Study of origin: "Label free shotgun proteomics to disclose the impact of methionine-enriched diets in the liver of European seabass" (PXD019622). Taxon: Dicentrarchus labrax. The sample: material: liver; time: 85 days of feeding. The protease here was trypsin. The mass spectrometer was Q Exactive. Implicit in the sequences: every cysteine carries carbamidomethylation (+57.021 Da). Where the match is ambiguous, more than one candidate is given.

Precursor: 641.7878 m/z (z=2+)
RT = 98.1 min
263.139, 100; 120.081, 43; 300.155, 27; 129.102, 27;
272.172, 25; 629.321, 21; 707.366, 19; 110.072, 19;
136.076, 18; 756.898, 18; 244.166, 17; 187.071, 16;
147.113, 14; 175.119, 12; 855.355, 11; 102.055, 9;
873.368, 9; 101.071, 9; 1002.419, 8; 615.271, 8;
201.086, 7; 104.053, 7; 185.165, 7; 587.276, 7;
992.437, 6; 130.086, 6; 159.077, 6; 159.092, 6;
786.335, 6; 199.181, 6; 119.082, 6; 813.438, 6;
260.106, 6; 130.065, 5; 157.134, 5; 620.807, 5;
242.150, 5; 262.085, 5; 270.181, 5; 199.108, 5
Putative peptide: VCFAHGGGSFPF (0.85)
Molecular formula: C60H79N15O15S; Monoisotopic mass: 1281.5601 Da; Precursor mass error: +0.8 ppm; From protein: 2-amino-3-carboxymuconate-6-semialdehyde decarboxylase (acmsd, A0A8C4F9M6); Residues: 220-231; Species: Dicentrarchus labrax; Peptide ends: one end was not made by the enzyme
Fragment assignments:
m/z 263.14: y2
m/z 260.11: b2
m/z 615.27: b5
m/z 786.34: b8
m/z 873.37: b9
m/z 855.36: b9-18
m/z 1002.42: b10-18
m/z 587.28: a5
m/z 110.07: imm(H)
m/z 120.08: imm(F)